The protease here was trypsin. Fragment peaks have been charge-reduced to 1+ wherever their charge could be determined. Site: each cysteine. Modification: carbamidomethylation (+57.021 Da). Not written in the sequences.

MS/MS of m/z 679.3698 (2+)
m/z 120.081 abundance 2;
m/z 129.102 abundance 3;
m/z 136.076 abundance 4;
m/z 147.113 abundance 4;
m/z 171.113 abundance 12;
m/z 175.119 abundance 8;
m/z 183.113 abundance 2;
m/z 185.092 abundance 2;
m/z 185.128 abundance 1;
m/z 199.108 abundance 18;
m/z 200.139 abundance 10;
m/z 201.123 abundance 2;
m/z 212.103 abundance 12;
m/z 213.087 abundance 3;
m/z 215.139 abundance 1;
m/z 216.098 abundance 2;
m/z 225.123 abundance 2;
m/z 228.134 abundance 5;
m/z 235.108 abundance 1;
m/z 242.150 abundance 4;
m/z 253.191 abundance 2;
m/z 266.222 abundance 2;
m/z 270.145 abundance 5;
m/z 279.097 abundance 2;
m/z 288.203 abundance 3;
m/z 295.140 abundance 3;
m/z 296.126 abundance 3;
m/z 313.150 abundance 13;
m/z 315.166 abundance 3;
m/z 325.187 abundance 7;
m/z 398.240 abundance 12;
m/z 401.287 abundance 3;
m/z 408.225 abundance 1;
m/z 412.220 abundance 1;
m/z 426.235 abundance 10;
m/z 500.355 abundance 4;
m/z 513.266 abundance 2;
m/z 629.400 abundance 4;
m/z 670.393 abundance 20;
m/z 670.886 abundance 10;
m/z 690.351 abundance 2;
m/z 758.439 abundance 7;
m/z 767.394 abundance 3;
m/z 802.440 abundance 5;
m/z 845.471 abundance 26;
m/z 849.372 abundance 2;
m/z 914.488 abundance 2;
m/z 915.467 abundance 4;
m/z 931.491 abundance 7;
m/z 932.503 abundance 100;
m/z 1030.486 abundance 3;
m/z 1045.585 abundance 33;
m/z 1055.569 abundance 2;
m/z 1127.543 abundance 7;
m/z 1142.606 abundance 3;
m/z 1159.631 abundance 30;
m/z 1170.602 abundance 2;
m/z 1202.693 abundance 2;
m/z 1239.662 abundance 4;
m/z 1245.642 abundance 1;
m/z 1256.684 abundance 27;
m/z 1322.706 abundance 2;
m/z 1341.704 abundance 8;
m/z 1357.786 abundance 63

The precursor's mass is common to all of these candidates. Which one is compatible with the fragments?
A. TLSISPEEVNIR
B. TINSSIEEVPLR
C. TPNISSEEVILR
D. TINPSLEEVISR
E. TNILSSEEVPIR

Pick C, TPNISSEEVILR. Count of matched b and y ions: 4 for A, 4 for B, 15 for C, 7 for D and 4 for E.

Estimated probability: 99%
Ion assignments: 171.113 is a2; 175.119 is y1; 183.113 is int IS-H2O; 199.108 is b2; 200.139 is int NI-CO; 201.123 is int IS; 212.103 is int PN; 228.134 is int NI; 288.203 is y2; 295.140 is b3-H2O; 296.126 is b3-NH3; 313.150 is b3; 315.166 is int NIS; 325.187 is int PNI; 398.240 is a4; 401.287 is y3; 408.225 is b4-H2O; 412.220 is int PNIS; 426.235 is b4; 500.355 is y4; 513.266 is b5; 629.400 is y5; 758.439 is y6; 845.471 is y7; 914.488 is y8-H2O; 932.503 is y8; 1045.585 is y9; 1142.606 is y10-NH3; 1159.631 is y10; 1239.662 is y11-NH3; 1256.684 is y11